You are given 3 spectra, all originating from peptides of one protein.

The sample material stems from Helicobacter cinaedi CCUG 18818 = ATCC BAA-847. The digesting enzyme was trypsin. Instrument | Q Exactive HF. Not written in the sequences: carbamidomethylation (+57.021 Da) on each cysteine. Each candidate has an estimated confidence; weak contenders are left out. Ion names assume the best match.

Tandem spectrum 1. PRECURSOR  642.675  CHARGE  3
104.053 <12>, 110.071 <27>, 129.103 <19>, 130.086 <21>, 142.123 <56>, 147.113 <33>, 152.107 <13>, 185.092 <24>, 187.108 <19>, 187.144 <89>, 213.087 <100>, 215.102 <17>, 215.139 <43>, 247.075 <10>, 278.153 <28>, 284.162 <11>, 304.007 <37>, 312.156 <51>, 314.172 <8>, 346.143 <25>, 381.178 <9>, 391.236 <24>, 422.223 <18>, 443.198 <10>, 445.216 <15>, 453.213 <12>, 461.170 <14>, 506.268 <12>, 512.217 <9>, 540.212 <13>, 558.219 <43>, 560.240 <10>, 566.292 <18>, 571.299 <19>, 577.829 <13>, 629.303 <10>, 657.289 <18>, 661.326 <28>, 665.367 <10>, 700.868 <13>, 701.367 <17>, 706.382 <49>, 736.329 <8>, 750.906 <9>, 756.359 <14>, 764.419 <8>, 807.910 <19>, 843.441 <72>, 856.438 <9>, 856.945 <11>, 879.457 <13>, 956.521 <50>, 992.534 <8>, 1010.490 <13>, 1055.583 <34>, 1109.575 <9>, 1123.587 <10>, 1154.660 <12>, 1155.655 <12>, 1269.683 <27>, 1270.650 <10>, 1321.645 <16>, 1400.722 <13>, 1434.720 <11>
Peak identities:
147.113	y1
278.153	y2
391.236	y3
506.268	y4
706.382	y6
843.441	y7
422.223	y7++
956.521	y8
1055.583	y9
1154.660	y10
577.829	y10++
1269.683	y11
1400.722	y12
700.868	y12++
807.910	y14++
856.438	y15++
571.299	y15+++
215.139	b2
129.103	y1-H2O
130.086	y1-NH3
187.144	a2
185.092	PD-CO internal
187.108	DV-CO internal
213.087	PD internal
215.102	DV internal
247.075	MD internal
312.156	PDV internal
314.172	DVV internal
346.143	DVM internal
443.198	PDVM internal
461.170	DVMD internal
558.219	PDVMD internal
657.289	PDVMDV internal
104.053	M immonium
110.071	H immonium
701.367	y12++ M+1
856.945	y15++ M+1
1155.655	y10 M+1
Peptide call: ITPDVMDVVLHSIDLMK
Match confidence: near certain

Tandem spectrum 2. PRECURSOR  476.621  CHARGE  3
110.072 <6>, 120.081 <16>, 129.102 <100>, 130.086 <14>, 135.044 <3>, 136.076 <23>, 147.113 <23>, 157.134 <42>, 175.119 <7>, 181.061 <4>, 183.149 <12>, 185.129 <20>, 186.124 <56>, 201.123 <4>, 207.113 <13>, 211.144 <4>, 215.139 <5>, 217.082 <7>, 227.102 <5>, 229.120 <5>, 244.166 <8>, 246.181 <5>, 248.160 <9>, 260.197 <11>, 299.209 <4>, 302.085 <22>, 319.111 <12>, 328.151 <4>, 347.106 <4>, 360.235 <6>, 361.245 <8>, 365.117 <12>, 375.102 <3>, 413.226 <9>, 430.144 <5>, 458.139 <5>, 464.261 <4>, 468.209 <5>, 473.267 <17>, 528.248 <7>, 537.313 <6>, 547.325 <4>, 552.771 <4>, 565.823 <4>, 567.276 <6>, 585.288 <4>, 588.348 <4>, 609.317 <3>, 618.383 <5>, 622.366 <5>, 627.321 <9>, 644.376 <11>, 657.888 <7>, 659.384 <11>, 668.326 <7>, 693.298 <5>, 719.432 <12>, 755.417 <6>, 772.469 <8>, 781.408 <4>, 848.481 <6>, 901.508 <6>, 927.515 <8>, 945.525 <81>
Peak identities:
147.113	y1
260.197	y2
361.245	y3
618.383	y6
719.432	y7
848.481	y8
945.525	y9
473.267	y9++
537.313	y10++
565.823	y11++
622.366	y12++
657.888	y13++
185.129	b2
129.102	y1-H2O
130.086	y1-NH3
927.515	y9-H2O
464.261	y9-H2O++
157.134	a2
299.209	LGK internal
328.151	PET internal
585.288	PETGTV internal
Peptide call: LALGKPETGTVTLK
Match confidence: near certain

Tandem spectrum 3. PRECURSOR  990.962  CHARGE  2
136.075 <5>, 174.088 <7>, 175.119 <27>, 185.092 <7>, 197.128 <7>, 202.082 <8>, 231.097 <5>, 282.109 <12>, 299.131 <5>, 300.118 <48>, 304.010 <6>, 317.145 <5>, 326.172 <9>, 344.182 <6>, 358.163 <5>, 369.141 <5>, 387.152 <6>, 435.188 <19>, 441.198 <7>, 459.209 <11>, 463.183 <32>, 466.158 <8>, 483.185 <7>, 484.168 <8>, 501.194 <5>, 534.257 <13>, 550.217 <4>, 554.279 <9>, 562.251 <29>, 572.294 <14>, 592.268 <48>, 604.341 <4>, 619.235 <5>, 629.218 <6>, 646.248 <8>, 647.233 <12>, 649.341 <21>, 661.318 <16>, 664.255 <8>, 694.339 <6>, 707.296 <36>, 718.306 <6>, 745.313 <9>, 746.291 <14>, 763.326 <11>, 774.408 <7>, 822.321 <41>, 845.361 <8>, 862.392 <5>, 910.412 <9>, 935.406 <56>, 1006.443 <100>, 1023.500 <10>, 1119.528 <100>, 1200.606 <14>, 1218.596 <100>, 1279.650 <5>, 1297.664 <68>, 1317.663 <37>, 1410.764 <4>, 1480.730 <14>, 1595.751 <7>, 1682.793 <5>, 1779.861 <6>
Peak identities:
175.119	y1
592.268	y5
707.296	y6
822.321	y7
935.406	y8
1006.443	y9
1119.528	y10
1218.596	y11
1317.663	y12
1480.730	y13
1595.751	y14
1682.793	y15
202.082	b2
299.131	b3
501.194	b5
664.255	b6
763.326	b7
862.392	b8
282.109	b3-NH3
369.141	b4-NH3
483.185	b5-H2O
484.168	b5-NH3
646.248	b6-H2O
647.233	b6-NH3
745.313	b7-H2O
845.361	b8-NH3
174.088	a2
185.092	SP internal
300.118	PSD internal
387.152	SPSD internal
463.183	PSDY internal
562.251	PSDYV internal
661.318	PSDYVV internal
136.075	Y immonium
Peptide call: NSPSDYVVLAIDDSNTDR
Match confidence: near certain
Looks chimeric with: ITELDLPPQELESEIQK/2 at m/z 991.52, with b3 344.182, b5 572.294, y10 1200.606, y11 1297.664

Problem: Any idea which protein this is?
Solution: histidine kinase (cheA, A0AAI8QHY6).

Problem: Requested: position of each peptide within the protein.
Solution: ITPDVMDVVLHSIDLMK (82-98), LALGKPETGTVTLK (385-398), NSPSDYVVLAIDDSNTDR (659-676).

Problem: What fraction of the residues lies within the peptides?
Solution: That is 49 of 790 residues, so 6%.